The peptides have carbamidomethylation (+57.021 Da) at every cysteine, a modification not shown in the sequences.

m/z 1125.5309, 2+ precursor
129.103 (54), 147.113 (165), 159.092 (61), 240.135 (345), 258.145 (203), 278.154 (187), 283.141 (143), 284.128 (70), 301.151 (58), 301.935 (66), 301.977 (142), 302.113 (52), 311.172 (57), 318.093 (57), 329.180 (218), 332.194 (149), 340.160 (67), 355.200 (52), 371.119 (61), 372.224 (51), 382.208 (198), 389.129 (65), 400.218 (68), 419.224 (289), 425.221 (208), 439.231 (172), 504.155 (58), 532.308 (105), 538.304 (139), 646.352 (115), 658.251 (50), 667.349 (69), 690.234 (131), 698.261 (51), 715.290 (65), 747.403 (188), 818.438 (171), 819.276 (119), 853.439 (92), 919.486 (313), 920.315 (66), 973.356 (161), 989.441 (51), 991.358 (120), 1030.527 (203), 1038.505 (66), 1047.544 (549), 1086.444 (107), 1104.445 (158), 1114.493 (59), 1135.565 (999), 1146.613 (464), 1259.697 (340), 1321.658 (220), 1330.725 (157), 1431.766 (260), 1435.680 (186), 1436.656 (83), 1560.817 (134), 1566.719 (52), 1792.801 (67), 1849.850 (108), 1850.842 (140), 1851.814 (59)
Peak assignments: 129.103: y1-18, 147.113: y1, 159.092: imm. W, 258.145: y2-17, 283.141: QTA-18 internal, 301.151: QTA internal, 302.113: DW internal, 318.093: b3, 332.194: y3, 371.119: b4-18, 389.129: b4, 419.224: y4, 504.155: b5, 532.308: y5, 646.352: y6, 690.234: b6, 747.403: y7, 818.438: y8, 819.276: b7, 919.486: y9, 920.315: b8, 973.356: b9-18, 991.358: b9, 1030.527: y10-17, 1047.544: y10, 1086.444: b10-18, 1104.445: b10, 1146.613: y11, 1259.697: y12, 1330.725: y13, 1431.766: y14, 1560.817: y15
Assignment: DDSADWETALVQTATNLSGQK
Probability: 0.99
Modifications: none
Formula: C94H148N26O38
Monoisotopic mass: 2249.0448 Da
Share of listed intensity explained: 54%
Bonds covered: 17 of 20
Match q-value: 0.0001
Measured neutral mass: 2249.047 Da
Likely co-fragmented peptide: GTVAAGPEMNWPGQWELFMK, charge 2, m/z 1125.03; its peaks: 278.154: y2, 329.180: b4, 400.218: b5, 425.221: y3, 538.304: y4, 667.349: y5, 1038.505: y8, 1114.493: b11, 1135.565: y9, 1435.680: y11, 1566.719: y12

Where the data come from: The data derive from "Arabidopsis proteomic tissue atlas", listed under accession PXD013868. Sample organism: Arabidopsis thaliana. Sample details: strain: Columbia-0; genotype: wild type. For digestion, trypsin was used. Run on Q Exactive HF, fragmented with HCD.